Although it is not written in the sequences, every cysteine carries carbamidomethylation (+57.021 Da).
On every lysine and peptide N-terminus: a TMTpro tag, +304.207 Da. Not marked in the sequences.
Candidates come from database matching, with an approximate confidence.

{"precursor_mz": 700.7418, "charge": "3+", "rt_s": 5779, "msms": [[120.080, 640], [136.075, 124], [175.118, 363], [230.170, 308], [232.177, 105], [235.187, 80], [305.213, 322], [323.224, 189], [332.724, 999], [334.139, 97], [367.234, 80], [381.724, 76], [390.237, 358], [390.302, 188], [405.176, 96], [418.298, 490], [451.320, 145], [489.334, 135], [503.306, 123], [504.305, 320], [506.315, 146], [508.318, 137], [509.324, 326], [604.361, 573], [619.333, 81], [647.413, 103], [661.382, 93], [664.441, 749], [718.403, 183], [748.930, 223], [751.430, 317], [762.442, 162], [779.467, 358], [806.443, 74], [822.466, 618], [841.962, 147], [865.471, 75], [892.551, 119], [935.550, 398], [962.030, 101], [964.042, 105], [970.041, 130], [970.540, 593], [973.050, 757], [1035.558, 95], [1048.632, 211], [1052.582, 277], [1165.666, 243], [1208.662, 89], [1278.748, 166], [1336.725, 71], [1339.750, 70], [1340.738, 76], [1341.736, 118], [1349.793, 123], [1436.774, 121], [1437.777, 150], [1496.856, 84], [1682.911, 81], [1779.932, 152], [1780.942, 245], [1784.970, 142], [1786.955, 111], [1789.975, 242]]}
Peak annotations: y1 +R at 175.118; y3 +GK at 664.441; y3++ at 332.724; y4 +D at 779.467; y4++ at 390.237; y5 +L at 892.551; y6 +C at 1052.582; y7 +L at 1165.666; y8 +L at 1278.748; y9 +A at 1349.793; y10 +F at 1496.856; y10++ at 748.930; y11++ +D at 806.443; y12 +A at 1682.911; y12++ at 841.962; b1 +L at 418.298; b2 +A at 489.334; b3 +D at 604.361; b4 +F at 751.430; b5 +A at 822.466; b6 +L at 935.550; b7 +L at 1048.632; b8 +C at 1208.662; b10 +LD at 1436.774; y3-NH3 at 647.413; y4-NH3 at 762.442; y4-NH3++ at 381.724; y6-NH3 at 1035.558; a1 at 390.302; internal ADF at 334.139; internal ADFA at 405.176; imm. F at 120.080; intact tag at 305.213; b10 13C at 1437.777
Interpretation: LADFALLCLDGKR (very high)
Modifications: only the fixed ones | Calculated monoisotopic mass: 2099.2058 Da | Precursor mass error: -1.1 ppm | Intensity explained: 63% | Backbone bonds with an ion: 11 of 12 | Source protein: Lactotransferrin (LTF, P02788) | Position in protein: 587-599 | Species: Homo sapiens | Residues whose order the peaks leave open: G11-K12

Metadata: Taxonomy: Homo sapiens. Protease for the digest: trypsin. The instrument in this experiment was Orbitrap Exploris 480; ions were fragmented by HCD.